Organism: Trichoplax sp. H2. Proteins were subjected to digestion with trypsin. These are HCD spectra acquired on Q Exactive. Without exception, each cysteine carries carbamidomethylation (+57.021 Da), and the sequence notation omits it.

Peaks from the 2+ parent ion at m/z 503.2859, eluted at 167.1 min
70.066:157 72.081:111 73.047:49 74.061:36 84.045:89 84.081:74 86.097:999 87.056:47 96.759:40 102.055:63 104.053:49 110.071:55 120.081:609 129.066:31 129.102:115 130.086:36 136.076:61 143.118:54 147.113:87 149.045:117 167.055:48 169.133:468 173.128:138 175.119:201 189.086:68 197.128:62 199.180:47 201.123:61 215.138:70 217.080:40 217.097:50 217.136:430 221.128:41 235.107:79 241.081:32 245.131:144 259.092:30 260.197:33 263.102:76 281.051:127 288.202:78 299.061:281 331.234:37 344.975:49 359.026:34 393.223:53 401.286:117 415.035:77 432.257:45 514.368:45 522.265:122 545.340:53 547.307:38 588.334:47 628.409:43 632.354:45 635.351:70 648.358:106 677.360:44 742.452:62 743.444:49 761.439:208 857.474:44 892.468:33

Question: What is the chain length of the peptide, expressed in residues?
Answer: Residues: 9.

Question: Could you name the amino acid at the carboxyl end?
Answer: Lysine, symbol K.

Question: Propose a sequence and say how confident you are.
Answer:
* LMLTTDALK (99%)

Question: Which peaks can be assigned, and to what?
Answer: 86.097 -> immonium L/I | 217.136 -> a2 | 761.439 -> y7 | 245.131 -> b2 | 129.102 -> y1-H2O | 648.358 -> y6 | 147.113 -> y1 | 84.081 -> immonium K-NH3 | 104.053 -> immonium M | 547.307 -> y5 | 331.234 -> y3 | 74.061 -> immonium T | 130.086 -> y1-NH3 | 260.197 -> y2